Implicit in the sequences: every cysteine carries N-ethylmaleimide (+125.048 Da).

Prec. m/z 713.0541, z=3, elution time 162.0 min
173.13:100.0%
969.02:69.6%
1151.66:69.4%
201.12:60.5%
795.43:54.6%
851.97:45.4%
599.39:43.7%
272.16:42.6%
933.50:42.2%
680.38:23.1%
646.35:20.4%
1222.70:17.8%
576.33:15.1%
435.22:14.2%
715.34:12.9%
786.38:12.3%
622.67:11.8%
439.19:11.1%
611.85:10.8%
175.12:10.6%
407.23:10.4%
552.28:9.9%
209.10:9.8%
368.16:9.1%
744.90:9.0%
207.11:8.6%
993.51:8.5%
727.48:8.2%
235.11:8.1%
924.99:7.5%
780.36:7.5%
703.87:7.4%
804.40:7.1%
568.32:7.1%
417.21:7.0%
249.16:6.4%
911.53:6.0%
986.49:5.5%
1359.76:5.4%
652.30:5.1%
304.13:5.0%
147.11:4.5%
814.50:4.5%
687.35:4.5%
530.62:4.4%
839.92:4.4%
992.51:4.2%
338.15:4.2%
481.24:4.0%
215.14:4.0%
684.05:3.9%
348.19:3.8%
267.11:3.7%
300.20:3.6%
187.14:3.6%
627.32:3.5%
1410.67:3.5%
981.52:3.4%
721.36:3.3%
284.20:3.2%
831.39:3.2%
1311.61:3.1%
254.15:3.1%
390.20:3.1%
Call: SLAYITEHAPCVKPTLLR
Confidence: 99%
Other contenders: none
Mods: only the fixed ones
Elemental formula: C97H157N25O27S
Calculated monoisotopic mass: 2136.1401 Da
Protein's organism: Drosophila melanogaster
Explained peaks: 173.13 a2; 175.12 y1; 187.14 internal IT-CO; 201.12 b2; 207.11 internal AY-CO; 209.10 internal HA; 215.14 internal IT; 235.11 internal AY; 254.15 b3-H2O; 267.11 internal EH; 272.16 b3; 300.20 y5++; 338.15 internal EHA; 348.19 internal LAY; 368.16 internal TEH; 407.23 a4; 417.21 b4-H2O; 435.22 b4; 439.19 internal TEHA; 481.24 internal ITEH; 576.33 y9++; 599.39 y5; 611.85 y10++; 622.67 y15+++; 646.35 y16+++; 680.38 y11++; 684.05 y17+++; 727.48 y6; 744.90 y12++; 795.43 y13++; 851.97 y14++; 924.99 y15-NH3++; 933.50 y15++; 969.02 y16++; 986.49 b9; 1151.66 y9; 1222.70 y10; 1311.61 b11; 1359.76 y11; 1410.67 b12

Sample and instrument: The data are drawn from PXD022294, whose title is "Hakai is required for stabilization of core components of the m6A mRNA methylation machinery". The biological material was derived from Drosophila melanogaster. The sample: strain: S2R+; material: cells; genotype: control knockdown (lacZ dsRNA). Proteolysis: trypsin. Instrument: Q Exactive Plus (fragmentation by HCD).